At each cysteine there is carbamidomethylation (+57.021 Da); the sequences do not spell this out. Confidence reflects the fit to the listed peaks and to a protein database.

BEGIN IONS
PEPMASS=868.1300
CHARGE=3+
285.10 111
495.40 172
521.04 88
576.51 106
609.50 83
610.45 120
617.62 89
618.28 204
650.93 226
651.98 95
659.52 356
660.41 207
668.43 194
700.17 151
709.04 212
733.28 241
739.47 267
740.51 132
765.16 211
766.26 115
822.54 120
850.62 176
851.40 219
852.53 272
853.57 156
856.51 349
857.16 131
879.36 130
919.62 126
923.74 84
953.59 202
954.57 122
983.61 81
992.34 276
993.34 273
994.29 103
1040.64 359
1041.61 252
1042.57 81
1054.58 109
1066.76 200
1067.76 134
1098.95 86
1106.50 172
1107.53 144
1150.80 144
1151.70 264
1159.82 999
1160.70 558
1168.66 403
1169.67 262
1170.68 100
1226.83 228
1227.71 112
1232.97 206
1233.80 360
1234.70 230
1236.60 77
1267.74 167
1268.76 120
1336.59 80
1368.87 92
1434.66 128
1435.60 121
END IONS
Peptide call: HFGEFFNLNQTVQSTIEDIK(+4)VK(+4) 0.99
Intensity explained: 57%
Bond coverage: 16 of 21
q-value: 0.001
Protein: Interferon-induced GTP-binding protein Mx2 (MX2, P20592)
Location: 538-559
Residues whose order the peaks leave open: H1-F2, G3-E4, L8-N9, I19-V21
Peaks accounted for: y20²⁺ (1159.82); y10 (1168.66); y9 (1040.64); b11-H2O²⁺ (659.52); y7 (852.53); y6 (739.47); y10-NH3 (1151.70); y10 M+1 (1169.67); y9 M+1 (1041.61); b21²⁺ (1226.83); a7 (851.40); b12-H2O²⁺ (709.04); b5 (618.28); y8 (953.59); y18²⁺ (1066.76); b11²⁺ (668.43); b9 (1106.50); y4 (495.40); y11 (1267.74); y7 M+1 (853.57); b9 M+1 (1107.53); y6 M+1 (740.51); b7 (879.36); b12 (1434.66); y16²⁺ (919.62); y8 M+1 (954.57); b12 M+1 (1435.60); y11 M+1 (1268.76); y5 (610.45); b2 (285.10); b18²⁺ (1054.58); y12 (1368.87); y9²⁺ (521.04)

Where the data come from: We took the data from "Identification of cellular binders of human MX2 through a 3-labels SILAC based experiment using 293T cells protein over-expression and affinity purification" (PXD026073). The sample was prepared from Homo sapiens. Conditions of this sample: strain: 293T; material: cell lysate; extract: streptavidin affinity purification. enzyme=trypsin. For these measurements the instrument was LTQ Orbitrap Velos. Expect fragment mass errors of up to 0.5 m/z.